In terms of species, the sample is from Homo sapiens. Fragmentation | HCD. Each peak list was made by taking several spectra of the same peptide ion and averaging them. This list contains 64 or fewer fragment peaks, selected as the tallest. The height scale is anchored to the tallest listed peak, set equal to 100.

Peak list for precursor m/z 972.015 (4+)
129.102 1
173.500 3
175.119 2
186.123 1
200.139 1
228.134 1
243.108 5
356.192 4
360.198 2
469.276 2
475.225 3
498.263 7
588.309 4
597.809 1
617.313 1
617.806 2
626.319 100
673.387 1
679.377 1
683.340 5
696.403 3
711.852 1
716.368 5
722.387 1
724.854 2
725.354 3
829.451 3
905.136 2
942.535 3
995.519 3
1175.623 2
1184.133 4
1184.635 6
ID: YSKYYKTIDDLKNQILNLTTDNANILLQIDNAR
P(correct): 90%
Next best: n/a
Modified residues: none; Molecular formula: C172H278N46O56; Monoisotopic mass: 3884.0320 Da; Explained intensity: 18%; Backbone bonds with an ion: 8 of 32; Species: Homo sapiens; Order not shown by the fragments: Y1-K12, N13-I25, N31-A32
Assignments: y21²⁺ isotope (1184.64) | y6 (716.37) | y5 (588.31) | y21²⁺ (1184.13) | y4 (475.23) | y7 (829.45) | y8 (942.54) | y1 (175.12) | y21-NH3²⁺ (1175.62) | y3 (360.20)